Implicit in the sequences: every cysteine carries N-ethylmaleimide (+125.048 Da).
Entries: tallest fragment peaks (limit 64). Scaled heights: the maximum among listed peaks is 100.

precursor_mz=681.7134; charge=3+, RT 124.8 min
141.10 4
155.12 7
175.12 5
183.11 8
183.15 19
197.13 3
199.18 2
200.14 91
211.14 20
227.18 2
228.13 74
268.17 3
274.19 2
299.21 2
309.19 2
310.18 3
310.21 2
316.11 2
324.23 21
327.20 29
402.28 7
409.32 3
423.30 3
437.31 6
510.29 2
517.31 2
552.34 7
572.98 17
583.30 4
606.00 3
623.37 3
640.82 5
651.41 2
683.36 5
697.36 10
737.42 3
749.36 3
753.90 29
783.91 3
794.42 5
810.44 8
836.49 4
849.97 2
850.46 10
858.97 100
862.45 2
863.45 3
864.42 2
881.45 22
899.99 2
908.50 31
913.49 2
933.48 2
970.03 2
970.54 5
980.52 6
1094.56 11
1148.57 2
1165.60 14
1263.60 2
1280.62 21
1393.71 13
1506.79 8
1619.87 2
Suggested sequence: NIVPILLDANVSNYDKVR, secure, 99%
Mods: none
Formula: C91H151N25O28
Organism: Drosophila melanogaster
Observed mass: 2042.118 Da
Residues whose order the peaks leave open: N1-I2, N13-Y14
Marked peaks: 175.12 (y1), 183.15 (internal-PI-CO), 197.13 (internal-VP), 199.18 (internal-IL-CO), 200.14 (a2), 211.14 (internal-PI), 227.18 (internal-IL), 228.13 (b2), 274.19 (y2), 299.21 (a3), 309.19 (b3-H2O), 310.18 (b3-NH3), 310.21 (internal-IVP), 324.23 (internal-PIL), 327.20 (b3), 402.28 (y3), 423.30 (internal-IVPI), 437.31 (internal-PILL), 517.31 (y4), 552.34 (internal-PILLD), 572.98 (y15 3+), 583.30 (y10 2+), 606.00 (y16 3+), 623.37 (internal-PILLDA), 640.82 (y11 2+), 697.36 (y12 2+), 753.90 (y13 2+), 794.42 (y6), 810.44 (y14 2+), 849.97 (y15-H2O 2+), 850.46 (y15-NH3 2+), 858.97 (y15 2+), 864.42 (y7-NH3), 881.45 (y7), 899.99 (y16-NH3 2+), 908.50 (y16 2+), 980.52 (y8), 1094.56 (y9), 1148.57 (y10-NH3), 1165.60 (y10), 1263.60 (y11-NH3), 1280.62 (y11), 1393.71 (y12), 1506.79 (y13), 1619.87 (y14)

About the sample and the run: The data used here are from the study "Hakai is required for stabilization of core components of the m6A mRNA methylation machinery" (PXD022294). The biological source of the sample is Drosophila melanogaster. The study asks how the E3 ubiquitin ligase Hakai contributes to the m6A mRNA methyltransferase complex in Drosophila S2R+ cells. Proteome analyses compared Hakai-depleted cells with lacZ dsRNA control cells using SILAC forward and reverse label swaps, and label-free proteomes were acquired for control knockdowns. The sample: strain: S2R+; material: cells; silac mix: Hakai knockdown (heavy) vs lacZ control knockdown (light), forward. Peptides were produced with trypsin as the protease. Setup: Q Exactive Plus, HCD.